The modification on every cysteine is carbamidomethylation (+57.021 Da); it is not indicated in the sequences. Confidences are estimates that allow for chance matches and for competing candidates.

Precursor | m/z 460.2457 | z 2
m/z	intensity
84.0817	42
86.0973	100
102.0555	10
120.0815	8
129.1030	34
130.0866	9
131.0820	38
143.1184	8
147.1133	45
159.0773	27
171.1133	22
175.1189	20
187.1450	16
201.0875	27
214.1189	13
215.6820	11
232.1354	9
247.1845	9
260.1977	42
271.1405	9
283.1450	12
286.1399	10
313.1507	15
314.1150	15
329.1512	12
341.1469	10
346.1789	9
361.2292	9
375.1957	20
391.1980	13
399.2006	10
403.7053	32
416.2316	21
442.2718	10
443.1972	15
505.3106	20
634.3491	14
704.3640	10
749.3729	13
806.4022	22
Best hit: LGDETTRK
Probability correct: 98%
Formula: C37H66N12O15 | Error: -0.2 ppm | Matched intensity: 49% | Bond coverage: 5 of 7 | Protein's organism: Ectocarpus siliculosus | Precursor neutral mass: 918.477 Da | Stretches of unproven order: T5-R7
Fragment ions:
imm K-NH3 84.08
imm L/I 86.10
imm E 102.06
y1-H2O 129.10
y1-NH3 130.09
a2 143.12
y1 147.11
b2 171.11
b3 286.14
y6++ 375.20
y7++ 403.71
y4 505.31
y5 634.35
y7 806.40

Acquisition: Organism(s): Ectocarpus siliculosus. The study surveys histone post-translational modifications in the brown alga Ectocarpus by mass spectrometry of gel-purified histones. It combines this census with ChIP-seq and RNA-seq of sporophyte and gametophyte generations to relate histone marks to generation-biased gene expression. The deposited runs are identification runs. Sample conditions: strain: Ec32; material: histones from isolated nuclei; extract: acid-extracted histones, SDS-PAGE gel band, protease digest. Proteins were proteolysed with trypsin. Acquired on Q Exactive HF-X with HCD.